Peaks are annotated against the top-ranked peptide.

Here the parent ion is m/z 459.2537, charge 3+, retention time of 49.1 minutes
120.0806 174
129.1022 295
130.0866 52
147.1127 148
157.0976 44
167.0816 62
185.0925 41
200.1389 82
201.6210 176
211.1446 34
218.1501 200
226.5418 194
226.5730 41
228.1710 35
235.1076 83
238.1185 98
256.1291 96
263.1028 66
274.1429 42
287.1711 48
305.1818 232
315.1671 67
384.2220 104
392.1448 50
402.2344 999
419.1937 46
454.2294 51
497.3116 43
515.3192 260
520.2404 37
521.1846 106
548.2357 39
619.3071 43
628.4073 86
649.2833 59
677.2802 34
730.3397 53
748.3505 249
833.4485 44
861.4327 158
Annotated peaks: 120.08 is immonium F; 129.10 is y1-H2O; 130.09 is y1-NH3; 147.11 is y1; 157.10 is PS-CO internal; 167.08 is PS-H2O internal; 185.09 is PS internal; 200.14 is y2-H2O; 201.62 is y4(2+); 211.14 is b2-NH3; 218.15 is y2; 228.17 is b2; 235.11 is DF-CO internal; 238.12 is PSA-H2O internal; 256.13 is PSA internal; 263.10 is DF internal; 287.17 is y3-H2O; 305.18 is y3; 384.22 is y4-H2O; 392.14 is DFE internal; 402.23 is y4; 497.31 is y5-H2O; 515.32 is y5; 520.24 is KDFE internal; 521.18 is DFEE internal; 619.31 is b5; 628.41 is y6; 730.34 is b6-H2O; 748.35 is b6; 861.43 is b7
Assignment: VKDFEEILPSAK - 0.99
Modified residues: none
Molecular formula: C63H102N14O20
Calculated monoisotopic mass: 1374.7395 Da
Backbone bonds with an ion: 8 of 11
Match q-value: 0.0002
Neutral mass: 1374.739 Da

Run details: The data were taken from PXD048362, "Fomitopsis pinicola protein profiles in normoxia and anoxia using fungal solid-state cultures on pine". Sampled organism(s): Fomitopsis pinicola. The proteins were cleaved with trypsin. The data come from Orbitrap Exploris 480.